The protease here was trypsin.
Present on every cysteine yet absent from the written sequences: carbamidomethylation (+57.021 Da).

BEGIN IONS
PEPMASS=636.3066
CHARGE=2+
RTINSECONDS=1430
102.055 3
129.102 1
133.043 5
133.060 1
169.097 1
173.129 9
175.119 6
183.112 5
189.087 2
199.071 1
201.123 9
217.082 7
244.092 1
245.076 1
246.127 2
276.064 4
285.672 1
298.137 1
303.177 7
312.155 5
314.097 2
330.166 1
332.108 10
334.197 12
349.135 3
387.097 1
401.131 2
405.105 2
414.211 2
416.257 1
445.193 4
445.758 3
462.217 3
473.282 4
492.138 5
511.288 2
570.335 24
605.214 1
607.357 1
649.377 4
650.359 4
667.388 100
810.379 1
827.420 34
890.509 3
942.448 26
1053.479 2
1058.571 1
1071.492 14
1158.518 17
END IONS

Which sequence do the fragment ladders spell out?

For precursor m/z 636.3066 and charge 2+: neutral mass 1270.599 Da.

Reading from the C-terminal end, the y series starts at water plus a proton (19.018):
y1 175.119: +156.101 = R
y2 303.177: +128.058 = Q
y3 416.257: +113.080 = L/I
y4 473.282: +57.025 = G
y5 570.335: +97.053 = P
y6 667.388: +97.053 = P
y7 827.420: +160.032 = C(+57.02)
y8 942.448: +115.028 = D
y9 1071.492: +129.044 = E
y10 1158.518: +87.026 = S
Going from the last y ion to the whole peptide (MH+): 113.09 = L/I

Reading from the N-terminal end, the b series starts at a proton (1.007):
b2 201.123: +200.116 = perhaps L/I + S, or T + V (order unknown)
b3 330.166: +129.043 = E
b4 445.193: +115.027 = D

We match the spectrum to ISEDCPPGIQR, calculated mass 1270.598 Da. Telling L from I takes more than these masses.

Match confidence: secure, 99%
Annotated peaks:
667.388 y6
827.420 y7
942.448 y8
570.335 y5
1158.518 y10
1071.492 y9
334.197 y6^2
332.108 internal SED
173.129 a2
201.123 b2
217.082 internal SE
303.177 y2
175.119 y1
183.112 b2-18
312.155 b3-18
492.138 internal SEDC
133.043 imm. C(cam)
650.359 y6-17
445.193 b4
276.064 internal DC
473.282 y4
102.055 imm. E
189.087 internal SE-28
1053.479 y9-18
414.211 y7^2
405.105 internal EDC
314.097 internal SED-18
387.097 internal EDC-18
199.071 internal SE-18
285.672 y5^2
330.166 b3
245.076 internal ED
416.257 y3